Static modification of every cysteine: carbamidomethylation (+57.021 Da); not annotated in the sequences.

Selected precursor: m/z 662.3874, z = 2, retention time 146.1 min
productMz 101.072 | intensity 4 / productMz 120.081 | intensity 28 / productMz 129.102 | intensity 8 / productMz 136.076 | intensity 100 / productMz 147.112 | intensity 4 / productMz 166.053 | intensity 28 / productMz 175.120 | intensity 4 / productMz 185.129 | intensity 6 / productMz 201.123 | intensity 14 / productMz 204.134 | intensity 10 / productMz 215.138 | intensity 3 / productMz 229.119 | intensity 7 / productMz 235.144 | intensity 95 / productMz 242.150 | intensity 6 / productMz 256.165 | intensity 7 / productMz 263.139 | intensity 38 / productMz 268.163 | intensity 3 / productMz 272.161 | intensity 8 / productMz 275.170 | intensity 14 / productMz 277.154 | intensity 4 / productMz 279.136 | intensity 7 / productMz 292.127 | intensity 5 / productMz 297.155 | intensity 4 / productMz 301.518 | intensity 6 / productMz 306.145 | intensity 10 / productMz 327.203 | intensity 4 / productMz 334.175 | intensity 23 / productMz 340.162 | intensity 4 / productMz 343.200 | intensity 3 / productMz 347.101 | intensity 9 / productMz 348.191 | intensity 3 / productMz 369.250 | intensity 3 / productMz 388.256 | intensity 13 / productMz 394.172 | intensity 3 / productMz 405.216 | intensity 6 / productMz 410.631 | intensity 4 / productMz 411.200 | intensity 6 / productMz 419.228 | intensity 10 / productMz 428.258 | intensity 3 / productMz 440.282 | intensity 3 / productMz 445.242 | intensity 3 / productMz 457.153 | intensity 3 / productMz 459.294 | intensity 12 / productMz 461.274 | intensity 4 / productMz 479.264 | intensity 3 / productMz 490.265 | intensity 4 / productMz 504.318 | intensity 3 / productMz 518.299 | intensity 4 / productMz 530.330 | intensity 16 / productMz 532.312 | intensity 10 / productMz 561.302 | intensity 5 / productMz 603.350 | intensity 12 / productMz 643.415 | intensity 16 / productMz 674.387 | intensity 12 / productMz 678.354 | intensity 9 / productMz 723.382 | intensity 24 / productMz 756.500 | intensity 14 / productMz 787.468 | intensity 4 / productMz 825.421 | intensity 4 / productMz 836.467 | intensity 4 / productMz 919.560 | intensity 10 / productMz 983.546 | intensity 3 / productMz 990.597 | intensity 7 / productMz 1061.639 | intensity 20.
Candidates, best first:
1) YVAAYLLAALAGK: 99%
Molecular formula: C64H102N14O16; Matched intensity: 64%; Bonds covered: 11 of 12; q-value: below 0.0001; Neutral mass: 1322.760 Da; Order taken from the database: Y1-V2
Explained peaks:
147.112,y1
204.134,y2
275.170,y3
388.256,y4
459.294,y5
530.330,y6
643.415,y7
756.500,y8
919.560,y9
990.597,y10
1061.639,y11
263.139,b2
334.175,b3
405.216,b4
129.102,y1-H2O
235.144,a2
185.129,LA internal
242.150,VAA internal
256.165,LAA internal
277.154,YL internal
306.145,AAY internal
327.203,AALA internal
348.191,AYL internal
369.250,LLAA internal
419.228,AAYL internal
461.274,AYLL internal
136.076,imm(Y)

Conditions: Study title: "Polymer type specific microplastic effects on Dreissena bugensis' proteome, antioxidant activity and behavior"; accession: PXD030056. The sample was taken from Dreissena rostriformis bugensis. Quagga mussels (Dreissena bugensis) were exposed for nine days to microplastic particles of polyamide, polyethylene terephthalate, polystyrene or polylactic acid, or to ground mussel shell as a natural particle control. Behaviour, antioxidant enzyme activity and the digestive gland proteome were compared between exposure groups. The sample: material: digestive gland. Proteolytic enzyme: trypsin. Note that the instrument was Q Exactive HF-X.